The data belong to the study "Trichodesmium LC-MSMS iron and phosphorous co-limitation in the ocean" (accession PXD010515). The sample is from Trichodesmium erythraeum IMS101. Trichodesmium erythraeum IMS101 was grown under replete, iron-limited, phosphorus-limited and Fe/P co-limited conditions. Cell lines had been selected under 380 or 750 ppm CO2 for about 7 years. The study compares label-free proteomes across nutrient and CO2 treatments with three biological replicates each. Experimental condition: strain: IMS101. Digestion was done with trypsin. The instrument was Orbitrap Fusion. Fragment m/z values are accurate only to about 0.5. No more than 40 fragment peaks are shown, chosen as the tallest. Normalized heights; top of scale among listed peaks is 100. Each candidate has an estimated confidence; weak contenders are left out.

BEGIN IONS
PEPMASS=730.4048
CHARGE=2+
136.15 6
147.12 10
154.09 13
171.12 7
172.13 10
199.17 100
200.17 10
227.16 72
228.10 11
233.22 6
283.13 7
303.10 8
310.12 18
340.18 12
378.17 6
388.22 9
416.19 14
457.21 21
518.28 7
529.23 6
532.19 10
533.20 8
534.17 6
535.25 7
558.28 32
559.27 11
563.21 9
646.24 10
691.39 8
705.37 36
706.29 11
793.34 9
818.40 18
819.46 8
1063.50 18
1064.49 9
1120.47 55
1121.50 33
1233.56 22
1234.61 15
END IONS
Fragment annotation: 136.15 -> Imm-Y; 147.12 -> y1; 199.17 -> a2; 227.16 -> b2; 310.12 -> y2; 340.18 -> b3; 457.21 -> y3; 532.19 -> y9^2; 558.28 -> y4; 559.27 -> y4 13C; 705.37 -> y5; 706.29 -> y5 13C; 818.40 -> y6; 819.46 -> y6 13C; 1063.50 -> y9; 1064.49 -> y9 13C; 1120.47 -> y10; 1121.50 -> y10 13C; 1233.56 -> y11; 1234.61 -> y11 13C
Match: LLLGGGMIFTFYK (99%)
PTMs: none; Backbone bonds with an ion: 9 of 12; Source protein: Phosphoglycerate kinase (pgk, Q10Z46); Residues: 219-231; Stretches of unproven order: G5-M7